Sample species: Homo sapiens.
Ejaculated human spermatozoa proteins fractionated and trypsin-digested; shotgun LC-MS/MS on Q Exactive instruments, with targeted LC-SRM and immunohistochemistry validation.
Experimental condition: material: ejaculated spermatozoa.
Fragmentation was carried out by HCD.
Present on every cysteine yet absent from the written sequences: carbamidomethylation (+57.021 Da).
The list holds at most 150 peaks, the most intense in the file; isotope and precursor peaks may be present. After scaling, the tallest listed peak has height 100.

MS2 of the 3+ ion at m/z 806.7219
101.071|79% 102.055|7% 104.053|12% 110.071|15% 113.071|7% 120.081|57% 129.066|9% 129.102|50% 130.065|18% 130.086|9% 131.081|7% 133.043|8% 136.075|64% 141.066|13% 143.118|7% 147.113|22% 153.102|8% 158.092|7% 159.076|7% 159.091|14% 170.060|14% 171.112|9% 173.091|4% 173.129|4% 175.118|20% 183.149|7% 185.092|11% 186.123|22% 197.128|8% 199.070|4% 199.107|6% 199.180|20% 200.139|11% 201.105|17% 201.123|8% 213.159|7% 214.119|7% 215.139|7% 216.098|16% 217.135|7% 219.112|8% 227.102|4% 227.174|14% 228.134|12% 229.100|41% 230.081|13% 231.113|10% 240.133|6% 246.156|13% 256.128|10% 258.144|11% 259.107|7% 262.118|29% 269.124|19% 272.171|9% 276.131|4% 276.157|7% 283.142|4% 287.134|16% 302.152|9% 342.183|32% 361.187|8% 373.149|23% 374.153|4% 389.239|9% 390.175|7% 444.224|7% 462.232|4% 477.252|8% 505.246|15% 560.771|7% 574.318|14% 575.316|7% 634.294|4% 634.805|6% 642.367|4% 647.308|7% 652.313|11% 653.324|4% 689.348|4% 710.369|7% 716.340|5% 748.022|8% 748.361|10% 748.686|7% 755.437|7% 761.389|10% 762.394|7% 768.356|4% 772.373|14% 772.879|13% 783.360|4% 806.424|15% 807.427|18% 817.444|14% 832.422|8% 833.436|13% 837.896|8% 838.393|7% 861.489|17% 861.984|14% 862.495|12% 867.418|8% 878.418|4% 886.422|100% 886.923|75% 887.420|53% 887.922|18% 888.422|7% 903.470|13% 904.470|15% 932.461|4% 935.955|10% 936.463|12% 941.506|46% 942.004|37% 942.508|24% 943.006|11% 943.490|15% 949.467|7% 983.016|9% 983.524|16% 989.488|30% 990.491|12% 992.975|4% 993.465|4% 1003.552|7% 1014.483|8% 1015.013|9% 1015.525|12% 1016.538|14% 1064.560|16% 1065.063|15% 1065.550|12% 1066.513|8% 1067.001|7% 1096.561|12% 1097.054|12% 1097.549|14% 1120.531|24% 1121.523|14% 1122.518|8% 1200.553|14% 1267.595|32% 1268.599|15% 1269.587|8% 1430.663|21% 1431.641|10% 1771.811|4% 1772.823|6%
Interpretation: ASQFNVPMLYFMGDKDGQLEK
Estimated confidence: 0.99
Mods: none
Formula: C108H164N26O33S2
Protein match: A-kinase anchor protein 4 (AKAP4, Q5JQC9)
Residues: 783-803
Taxon: Homo sapiens
Observed mass: 2417.144 Da
Fragment matches: 886.422 is y15++, 101.071 is imm Q, 886.923 is y15++ isotope, 136.075 is imm Y, 120.081 is imm F, 887.420 is y15++ 2nd isotope, 129.102 is y1-H2O+, 1267.595 is y11+, 342.183 is internal-PML, 989.488 is y9+, 1120.531 is y10+, 147.113 is y1+, 1430.663 is y12+, 269.124 is b3-H2O+, 887.922 is y15++ 3rd isotope, 287.134 is b3+, 505.246 is internal-PMLY, 1268.599 is y11+ isotope, 772.373 is y13++, 574.318 is y5+, 817.444 is y7+, 141.066 is b2-H2O+, 772.879 is y13++ isotope, 990.491 is y9+ isotope, 104.053 is imm M, 936.463 is y16++ isotope, 652.313 is internal-PMLYF, 258.144 is y2-H2O+, 935.955 is y16++, 389.239 is y3+, 130.086 is y1-NH3+, 361.187 is internal-FNV, 837.896 is y14++, 1066.513 is y18++, 838.393 is y14++ isotope, 159.076 is b2+, 647.308 is b6+, 575.316 is y5+ isotope, 390.175 is internal-QFN, 276.157 is y2+, 102.055 is imm E, 131.081 is a2+, 560.771 is y10++, 992.975 is y17++, 689.348 is y6+, 932.461 is y8+, 783.360 is internal-PMLYFM